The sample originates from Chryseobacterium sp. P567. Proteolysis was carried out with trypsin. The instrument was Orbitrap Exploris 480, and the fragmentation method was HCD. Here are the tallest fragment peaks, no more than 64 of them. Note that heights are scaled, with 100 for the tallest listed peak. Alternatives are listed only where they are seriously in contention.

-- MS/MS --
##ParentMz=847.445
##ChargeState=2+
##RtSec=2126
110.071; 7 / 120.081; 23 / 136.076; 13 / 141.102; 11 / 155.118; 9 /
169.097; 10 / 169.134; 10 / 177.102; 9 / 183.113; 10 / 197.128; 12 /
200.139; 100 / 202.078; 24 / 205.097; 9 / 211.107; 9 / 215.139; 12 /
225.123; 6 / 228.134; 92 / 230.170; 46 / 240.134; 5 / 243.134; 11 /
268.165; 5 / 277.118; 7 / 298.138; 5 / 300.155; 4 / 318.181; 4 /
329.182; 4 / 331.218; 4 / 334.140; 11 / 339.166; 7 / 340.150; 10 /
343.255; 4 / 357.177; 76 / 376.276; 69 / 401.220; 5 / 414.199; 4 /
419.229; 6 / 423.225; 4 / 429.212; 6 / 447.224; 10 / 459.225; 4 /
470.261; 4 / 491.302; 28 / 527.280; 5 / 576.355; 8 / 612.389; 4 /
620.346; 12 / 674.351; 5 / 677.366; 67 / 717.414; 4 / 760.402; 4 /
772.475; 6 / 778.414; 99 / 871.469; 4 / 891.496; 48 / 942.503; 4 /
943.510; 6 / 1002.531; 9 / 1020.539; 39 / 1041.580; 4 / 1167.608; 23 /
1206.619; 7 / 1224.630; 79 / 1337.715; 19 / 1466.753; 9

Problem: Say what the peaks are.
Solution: 376.276 = y(1) +K[+229.1629], 491.302 = y(2) +D, 620.346 = y(3) +E, 677.366 = y(4) +G, 778.414 = y(5) +T, 891.496 = y(6) +I, 1020.539 = y(7) +E, 1167.608 = y(8) +F, 1224.630 = y(9) +G, 1337.715 = y(10) +I, 1466.753 = y(11) +E, 228.134 = b(2) +NI, 357.177 = b(3) +E, 470.261 = b(4) +I, 527.280 = b(5) +G, 674.351 = b(6) +F, 760.402 = y(5)-H2O, 1002.531 = y(7)-H2O, 1206.619 = y(9)-H2O, 211.107 = b(2)-NH3, 339.166 = b(3)-H2O, 340.150 = b(3)-NH3, 200.139 = a(2), 329.182 = a(3), 177.102 = internal GF-CO, 197.128 = internal IT-H2O, 205.097 = internal GF, 215.139 = internal IT, 225.123 = internal IE-H2O, 243.134 = internal IE, 277.118 = internal FE, 300.155 = internal EIG, 318.181 = internal IGF, 334.140 = internal GFE, 447.224 = internal EIGF, 120.081 = immonium F, 230.170 = intact tag

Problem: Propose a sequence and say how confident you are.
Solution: NIEIGFEITGEDK[+229.1629], probability 0.99

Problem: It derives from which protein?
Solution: Phosphoribosylamine--glycine ligase (purD, A0A411DLZ5, Chryseobacterium indologenes), residues 337 to 349.

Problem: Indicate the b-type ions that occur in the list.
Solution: b2, b3, b4, b5 and b6.

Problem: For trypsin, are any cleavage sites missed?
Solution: None were missed.

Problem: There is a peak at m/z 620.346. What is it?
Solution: What appears at m/z 620.346 is y(3), namely the last 3 residues (EDK), charge 1+.